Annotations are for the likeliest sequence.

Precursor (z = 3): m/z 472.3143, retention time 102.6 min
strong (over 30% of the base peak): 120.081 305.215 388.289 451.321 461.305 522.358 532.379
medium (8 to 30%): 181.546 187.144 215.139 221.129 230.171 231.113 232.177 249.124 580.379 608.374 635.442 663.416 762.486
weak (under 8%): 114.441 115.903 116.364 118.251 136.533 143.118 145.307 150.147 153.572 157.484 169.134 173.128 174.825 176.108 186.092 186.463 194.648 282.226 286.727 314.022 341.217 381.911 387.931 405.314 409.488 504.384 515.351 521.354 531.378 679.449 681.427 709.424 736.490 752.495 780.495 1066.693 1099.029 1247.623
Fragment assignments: y1 at 451.321, y2 at 522.358, y3 at 635.442, y4 at 736.490, b2 at 532.379, b3 at 679.449, b4 at 780.495, b2-NH3 at 515.351, b4-H2O at 762.486, a2 at 504.384, a4 at 752.495, TL-CO internal at 187.144, TL internal at 215.139, FT-CO internal at 221.129, FT-H2O internal at 231.113, FT internal at 249.124, K(tmtpro)F internal at 580.379, K(tmtpro)FT-H2O internal at 663.416, K(tmtpro)FT internal at 681.427, imm(F) at 120.081, intact tag at 305.215
Proposed sequence: VK(tmtpro)FTLAK(tmtpro) (0.99)
Calculated monoisotopic mass: 1413.9205 Da
Mass error: +0.4 ppm
Backbone bonds with an ion: 5 of 6
Protein: Small ribosomal subunit protein uS4 (Rps9, Q6ZWN5)
Residues: 46-52
Species: Mus musculus
Measured neutral mass: 1413.921 Da
Order taken from the database: V1-K2

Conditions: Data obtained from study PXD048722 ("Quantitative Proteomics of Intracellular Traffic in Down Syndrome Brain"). The sample originates from Mus musculus. Sample conditions: strain: Ts65Dn x B6C3F1 offspring; material: cerebral cortex synaptic fraction; extract: Triton-insoluble synaptic fraction. The proteins had been digested by trypsin. Measured on Orbitrap Fusion.